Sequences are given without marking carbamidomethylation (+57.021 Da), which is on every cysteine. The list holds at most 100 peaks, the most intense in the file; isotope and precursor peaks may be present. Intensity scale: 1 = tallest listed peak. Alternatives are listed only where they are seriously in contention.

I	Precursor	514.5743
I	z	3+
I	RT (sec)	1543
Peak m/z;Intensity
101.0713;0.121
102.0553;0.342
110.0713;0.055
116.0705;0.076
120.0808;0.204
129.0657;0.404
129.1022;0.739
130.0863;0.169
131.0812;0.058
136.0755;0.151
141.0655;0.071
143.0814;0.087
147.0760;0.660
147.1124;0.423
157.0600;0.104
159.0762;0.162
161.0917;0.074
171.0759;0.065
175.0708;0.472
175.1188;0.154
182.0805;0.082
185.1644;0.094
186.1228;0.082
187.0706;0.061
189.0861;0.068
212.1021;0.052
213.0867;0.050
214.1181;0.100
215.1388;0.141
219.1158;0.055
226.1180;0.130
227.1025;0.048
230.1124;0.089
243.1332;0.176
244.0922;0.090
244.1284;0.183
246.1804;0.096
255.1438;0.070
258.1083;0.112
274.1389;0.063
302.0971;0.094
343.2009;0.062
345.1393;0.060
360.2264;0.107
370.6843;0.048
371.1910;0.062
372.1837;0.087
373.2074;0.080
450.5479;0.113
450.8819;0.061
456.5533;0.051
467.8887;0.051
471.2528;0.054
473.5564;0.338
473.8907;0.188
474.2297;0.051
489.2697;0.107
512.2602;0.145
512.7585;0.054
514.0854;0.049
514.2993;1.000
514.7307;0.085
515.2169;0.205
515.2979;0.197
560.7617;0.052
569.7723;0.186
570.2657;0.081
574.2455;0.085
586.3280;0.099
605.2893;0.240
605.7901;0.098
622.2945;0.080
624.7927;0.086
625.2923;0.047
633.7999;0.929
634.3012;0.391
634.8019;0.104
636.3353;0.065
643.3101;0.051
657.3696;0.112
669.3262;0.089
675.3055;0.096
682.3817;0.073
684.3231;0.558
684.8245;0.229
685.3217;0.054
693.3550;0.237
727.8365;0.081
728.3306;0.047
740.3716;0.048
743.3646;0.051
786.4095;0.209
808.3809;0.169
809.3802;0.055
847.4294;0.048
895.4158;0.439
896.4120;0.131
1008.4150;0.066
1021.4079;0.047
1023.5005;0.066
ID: SSTGADKSDGFENVK
Chance of being right: 99%
Modifications: none | Calculated mass: 1540.7005 Da | Explained intensity: 65% | Backbone bonds with an ion: 14 of 14 | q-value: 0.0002 | Protein match: Uncharacterized protein (AXG93_4324s1310, A0A176VZX2) | Residues: 47-61 | Taxon: Marchantia polymorpha | Measured neutral mass: 1540.701 Da | Order not shown by the fragments: none
Assignments: 101.07 = internal-GA-CO, 102.06 = imm(E), 120.08 = imm(F), 129.07 = internal-GA, 129.10 = y1-H2O, 130.09 = y1-NH3, 131.08 = internal-TG-CO, 141.07 = internal-TG-H2O, 147.08 = a2, 147.11 = y1, 157.06 = b2-H2O, 159.08 = internal-TG, 161.09 = internal-ST-CO, 171.08 = internal-ST-H2O, 175.07 = b2, 186.12 = internal-NV-CO, 187.07 = internal-AD, 189.09 = internal-ST, 212.10 = internal-TGA-H2O, 214.12 = internal-NV, 230.11 = internal-TGA, 244.09 = internal-EN, 244.13 = internal-DK, 246.18 = y2, 258.11 = b3-H2O, 343.20 = y3-NH3, 345.14 = internal-TGAD, 360.23 = y3, 372.18 = internal-GADK, 456.55 = y13+++, 471.25 = y4-H2O, 489.27 = y4, 512.26 = y9++, 512.76 = y9++ M+1, 560.76 = y10-H2O++, 569.77 = y10++, 605.29 = y11++, 605.79 = y11++ M+1, 624.79 = y12-H2O++, 625.29 = y12-H2O++ M+1, 633.80 = y12++, 634.30 = y12++ M+1, 634.80 = y12++ M+2, 636.34 = y5, 684.32 = y13++, 684.82 = y13++ M+1, 685.32 = y13++ M+2, 693.36 = y6, 727.84 = y14++, 808.38 = y7, 809.38 = y7 M+1, 895.42 = y8, 896.41 = y8 M+1, 1023.50 = y9

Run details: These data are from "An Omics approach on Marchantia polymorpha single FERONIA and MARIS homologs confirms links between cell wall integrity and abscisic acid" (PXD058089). The sample under study is from Marchantia polymorpha. Sample conditions: run type: fraction series; material: thallus with rhizoids; pooled conditions: Tak-1, Tak-2, Mpfer-1, Mpmri-1; extract: strong cation exchange fractionation; fraction: SCX fraction 5. Digestion protease: trypsin. Mass spectrometer: Q Exactive Plus. Fragmentation method: HCD.